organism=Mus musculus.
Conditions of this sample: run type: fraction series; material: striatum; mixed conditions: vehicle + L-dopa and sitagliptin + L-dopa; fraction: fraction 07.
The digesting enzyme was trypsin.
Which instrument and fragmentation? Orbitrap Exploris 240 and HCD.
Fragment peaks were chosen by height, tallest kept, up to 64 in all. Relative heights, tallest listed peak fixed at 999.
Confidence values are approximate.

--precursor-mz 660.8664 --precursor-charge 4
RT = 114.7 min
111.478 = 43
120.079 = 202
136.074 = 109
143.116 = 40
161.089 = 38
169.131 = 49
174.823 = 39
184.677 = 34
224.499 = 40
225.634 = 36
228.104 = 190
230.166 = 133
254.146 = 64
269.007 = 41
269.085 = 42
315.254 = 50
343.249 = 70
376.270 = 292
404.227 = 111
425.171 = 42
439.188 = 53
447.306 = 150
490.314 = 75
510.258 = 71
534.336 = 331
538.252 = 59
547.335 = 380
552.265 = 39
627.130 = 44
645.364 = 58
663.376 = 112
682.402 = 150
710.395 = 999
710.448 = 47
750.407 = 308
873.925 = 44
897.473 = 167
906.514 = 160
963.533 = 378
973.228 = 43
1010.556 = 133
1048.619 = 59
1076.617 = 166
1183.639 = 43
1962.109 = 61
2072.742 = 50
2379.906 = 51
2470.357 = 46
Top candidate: [TMT6plex]-IFGYPVGIIGNNGVLFSESAK[TMT6plex] (0.99)
Modified residues: a TMT 6/10/11-plex tag on the N-terminus and a TMT 6/10/11-plex tag on K21
Formula: C118[13C]8H196N26[15N]2O33
Calculated monoisotopic mass: 2639.4729 Da
Precursor error: -13.8 ppm
Intensity explained: 77%
Bonds covered: 14 of 20
From protein: Methylcrotonoyl-CoA carboxylase beta chain, mitochondrial (Mccc2, Q3ULD5)
Protein's organism: Mus musculus
Precursor neutral mass: 2639.436 Da
Order not fixed by the main ion series: P5-V6, I9-V14
Identified fragments:
710.395,b4
547.335,b3
963.533,b7
534.336,y3
750.407,y5
376.270,y1
120.079,Imm-F
897.473,y6
1076.617,b8
906.514,b6
682.402,a4
447.306,y2
1010.556,y7
230.166,intact tag
663.376,y4
136.074,Imm-Y
490.314,b2
343.249,b1
254.146,int(PVG)
1048.619,a8
645.364,y4-H2O
315.254,a1